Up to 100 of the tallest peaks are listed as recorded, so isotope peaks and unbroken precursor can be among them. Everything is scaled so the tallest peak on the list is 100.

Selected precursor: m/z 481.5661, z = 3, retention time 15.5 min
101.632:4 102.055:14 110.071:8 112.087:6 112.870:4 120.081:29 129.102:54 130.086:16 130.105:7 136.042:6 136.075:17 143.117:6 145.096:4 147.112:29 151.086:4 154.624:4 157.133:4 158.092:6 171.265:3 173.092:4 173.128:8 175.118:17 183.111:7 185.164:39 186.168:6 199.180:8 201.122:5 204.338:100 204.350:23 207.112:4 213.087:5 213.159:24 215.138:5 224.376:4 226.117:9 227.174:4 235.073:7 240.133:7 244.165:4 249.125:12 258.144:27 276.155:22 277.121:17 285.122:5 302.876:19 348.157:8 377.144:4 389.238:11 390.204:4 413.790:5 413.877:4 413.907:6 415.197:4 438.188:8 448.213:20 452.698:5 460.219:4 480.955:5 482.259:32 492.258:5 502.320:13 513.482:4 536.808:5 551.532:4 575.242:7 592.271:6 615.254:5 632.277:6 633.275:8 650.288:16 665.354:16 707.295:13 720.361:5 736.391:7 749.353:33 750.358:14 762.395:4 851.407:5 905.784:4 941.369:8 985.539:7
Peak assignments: 147.112 y1; 276.155 y2; 389.238 y3; 502.320 y4; 665.354 y5; 736.391 y6; 851.407 y7; 592.271 b5; 707.295 b6; 941.369 b8; 129.102 y1-H2O; 130.086 y1-NH3; 258.144 y2-H2O; 460.219 b4-NH3; 575.242 b5-NH3; 348.157 AM(+31.99)L internal; 377.144 FND internal; 390.204 M(+31.99)LI internal; 102.055 immonium E; 120.081 immonium F; 130.105 y1-H2O M+1
Rank 1: KSFNDDAM(+31.99)LIEK (good)
PTMs: dioxidation on M8 | Calculated mass: 1441.6759 Da | Explained intensity: 33% | Bond coverage: 7 of 11 | From protein: Methylcrotonoyl-CoA carboxylase subunit alpha, mitochondrial (Mccc1, Q99MR8) | Position in protein: 233-244 | Taxon: Mus musculus | Residues whose order the peaks leave open: K1-D5

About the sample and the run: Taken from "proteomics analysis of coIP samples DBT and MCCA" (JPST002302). The origin of the sample is Mus musculus. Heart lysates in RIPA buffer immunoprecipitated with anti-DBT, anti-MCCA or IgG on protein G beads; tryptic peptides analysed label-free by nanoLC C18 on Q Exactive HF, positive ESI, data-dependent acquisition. Experimental condition: treatment: anti-MCCA antibody pull-down. Digestion enzyme: trypsin. Ions fragmented via HCD.